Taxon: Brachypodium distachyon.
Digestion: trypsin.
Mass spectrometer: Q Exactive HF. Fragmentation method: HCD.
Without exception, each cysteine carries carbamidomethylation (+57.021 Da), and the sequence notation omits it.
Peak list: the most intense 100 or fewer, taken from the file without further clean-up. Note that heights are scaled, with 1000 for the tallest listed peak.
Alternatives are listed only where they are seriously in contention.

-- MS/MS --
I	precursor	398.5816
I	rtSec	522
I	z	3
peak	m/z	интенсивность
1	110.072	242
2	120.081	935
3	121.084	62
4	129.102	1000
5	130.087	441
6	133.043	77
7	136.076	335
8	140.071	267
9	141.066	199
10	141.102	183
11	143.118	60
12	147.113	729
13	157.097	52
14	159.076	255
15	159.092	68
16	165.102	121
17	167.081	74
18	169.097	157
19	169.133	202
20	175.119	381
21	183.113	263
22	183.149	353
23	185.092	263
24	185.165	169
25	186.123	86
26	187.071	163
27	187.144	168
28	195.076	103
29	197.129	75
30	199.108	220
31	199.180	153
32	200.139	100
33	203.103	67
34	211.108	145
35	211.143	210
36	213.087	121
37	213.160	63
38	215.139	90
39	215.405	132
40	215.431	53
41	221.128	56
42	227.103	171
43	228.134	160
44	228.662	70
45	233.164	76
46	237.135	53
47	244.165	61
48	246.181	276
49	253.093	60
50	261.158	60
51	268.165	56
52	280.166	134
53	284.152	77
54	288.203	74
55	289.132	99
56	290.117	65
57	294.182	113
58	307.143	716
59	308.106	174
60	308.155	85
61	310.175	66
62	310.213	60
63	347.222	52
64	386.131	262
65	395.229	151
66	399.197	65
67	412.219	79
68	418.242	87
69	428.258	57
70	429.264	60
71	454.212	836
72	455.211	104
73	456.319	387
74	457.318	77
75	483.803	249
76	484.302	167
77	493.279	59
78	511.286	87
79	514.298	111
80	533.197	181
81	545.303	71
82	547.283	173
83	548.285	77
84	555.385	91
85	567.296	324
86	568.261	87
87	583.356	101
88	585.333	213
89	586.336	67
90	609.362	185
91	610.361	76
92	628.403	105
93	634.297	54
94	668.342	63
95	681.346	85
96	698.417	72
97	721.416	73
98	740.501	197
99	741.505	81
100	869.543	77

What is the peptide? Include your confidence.
INPEGKVPIVK - 0.99

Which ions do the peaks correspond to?
y1 147.113, y2 246.181, y4 456.319, y4++ 228.662, y5 555.385, y7 740.501, y8 869.543, y9++ 483.803, b2 228.134, b8++ 418.242, y1-H2O 129.102, y1-NH3 130.087, b2-NH3 211.108, a2 200.139, y4 M+1 457.318, y9++ M+1 484.302, y7 M+1 741.505

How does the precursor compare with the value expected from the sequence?
The expected m/z is 398.5799, making the error +4.2 ppm.